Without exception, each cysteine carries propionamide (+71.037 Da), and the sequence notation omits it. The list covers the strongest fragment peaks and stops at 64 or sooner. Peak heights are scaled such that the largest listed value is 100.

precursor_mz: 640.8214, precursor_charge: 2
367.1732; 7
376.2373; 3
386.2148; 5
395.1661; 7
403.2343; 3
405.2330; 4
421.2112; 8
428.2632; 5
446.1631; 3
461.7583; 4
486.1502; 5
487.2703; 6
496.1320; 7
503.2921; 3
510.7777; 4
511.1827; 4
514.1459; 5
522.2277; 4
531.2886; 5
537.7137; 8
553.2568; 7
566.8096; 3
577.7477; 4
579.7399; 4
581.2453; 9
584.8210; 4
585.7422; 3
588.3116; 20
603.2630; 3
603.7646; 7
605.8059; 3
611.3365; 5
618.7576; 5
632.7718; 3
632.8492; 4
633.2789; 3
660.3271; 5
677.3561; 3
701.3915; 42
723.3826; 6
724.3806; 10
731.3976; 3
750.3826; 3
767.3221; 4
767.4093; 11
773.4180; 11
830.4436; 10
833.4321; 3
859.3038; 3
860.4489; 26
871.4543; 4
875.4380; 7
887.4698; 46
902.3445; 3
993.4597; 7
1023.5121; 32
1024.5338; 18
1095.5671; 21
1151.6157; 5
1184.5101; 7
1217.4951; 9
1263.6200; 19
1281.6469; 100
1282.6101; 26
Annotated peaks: 1023.5121 y8 | 860.4489 y7 | 773.4180 y6 | 421.2112 b3 | 367.1732 b6-NH3 2+ | 993.4597 b8 | 660.3271 y5 | 1151.6157 y9 | 531.2886 y4 | 403.2343 y3
Proposed peptide: EKYSLEQDIR - 90%
Mass error: -9.8 ppm
Share of listed intensity explained: 18%
Backbone bonds with an ion: 8 of 9
Taxon: Homo sapiens
Order not fixed by the main ion series: I9-R10
Probable second peptide in the scan: ADAHWITTPNR (2+, m/z 641.32): 386.2148 y3 | 395.1661 b4 | 581.2453 b5 | 588.3116 y5 | 701.3915 y6 | 1024.5338 y8 | 1095.5671 y9

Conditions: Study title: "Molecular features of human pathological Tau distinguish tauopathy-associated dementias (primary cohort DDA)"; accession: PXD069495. Sample from Homo sapiens. Digestion: trypsin. The mass spectrometer was timsTOF Pro.